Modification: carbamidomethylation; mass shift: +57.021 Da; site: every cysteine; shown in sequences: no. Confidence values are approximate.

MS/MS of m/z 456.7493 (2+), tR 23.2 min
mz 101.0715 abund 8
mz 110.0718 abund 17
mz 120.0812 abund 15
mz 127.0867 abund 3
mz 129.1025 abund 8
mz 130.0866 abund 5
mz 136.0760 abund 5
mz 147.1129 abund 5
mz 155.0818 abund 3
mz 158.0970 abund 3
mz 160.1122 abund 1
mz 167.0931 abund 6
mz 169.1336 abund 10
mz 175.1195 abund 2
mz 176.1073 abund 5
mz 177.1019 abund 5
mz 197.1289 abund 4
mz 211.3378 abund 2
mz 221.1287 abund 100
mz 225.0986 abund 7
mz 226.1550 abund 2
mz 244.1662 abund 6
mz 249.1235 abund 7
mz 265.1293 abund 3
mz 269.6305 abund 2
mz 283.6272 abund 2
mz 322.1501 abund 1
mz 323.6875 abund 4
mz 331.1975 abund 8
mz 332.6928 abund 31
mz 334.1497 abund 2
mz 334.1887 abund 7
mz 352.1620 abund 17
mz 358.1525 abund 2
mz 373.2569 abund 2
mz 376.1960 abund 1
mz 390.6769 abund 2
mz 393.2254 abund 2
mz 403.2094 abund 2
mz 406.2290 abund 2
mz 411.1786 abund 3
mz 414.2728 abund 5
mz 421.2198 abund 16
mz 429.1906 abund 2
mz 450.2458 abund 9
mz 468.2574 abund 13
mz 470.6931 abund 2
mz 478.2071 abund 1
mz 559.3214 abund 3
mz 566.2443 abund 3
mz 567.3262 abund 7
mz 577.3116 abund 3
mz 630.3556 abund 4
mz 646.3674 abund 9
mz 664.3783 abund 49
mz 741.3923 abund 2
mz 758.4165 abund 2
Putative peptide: TFPVHSPK
Chance of being right: 99%
Other possibilities: none in contention
Mods: none | Chemical formula: C43H65N11O11 | Matched intensity: 76% | From protein: Large ribosomal subunit protein bL19 (rplS, Q18BC1) | Location: 73-80 | Precursor neutral mass: 911.484 Da
Labelled peaks: y1+ 147.1129, y2+ 244.1662, y3+ 331.1975, y4+ 468.2574, y5+ 567.3262, y6+ 664.3783, y6++ 332.6928, y7++ 406.2290, b2+ 249.1235, y1-H2O+ 129.1025, y1-NH3+ 130.0866, y2-H2O+ 226.1550, y4-H2O+ 450.2458, y6-H2O+ 646.3674, y6-H2O++ 323.6875, a2+ 221.1287, internal PV-CO 169.1336, internal PV 197.1289, internal HS 225.0986, internal HSP 322.1501, internal PVH 334.1887, internal PVHS 421.2198, imm H 110.0718, imm F 120.0812

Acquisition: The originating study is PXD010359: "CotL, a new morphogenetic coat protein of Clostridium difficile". The sample was prepared from Clostridioides difficile 630. Recorded for this sample: strain: 630; material: spores; extract: total spore proteins, urea 8 M. Digestion was done with trypsin. How were the spectra acquired? On Q Exactive HF, using HCD.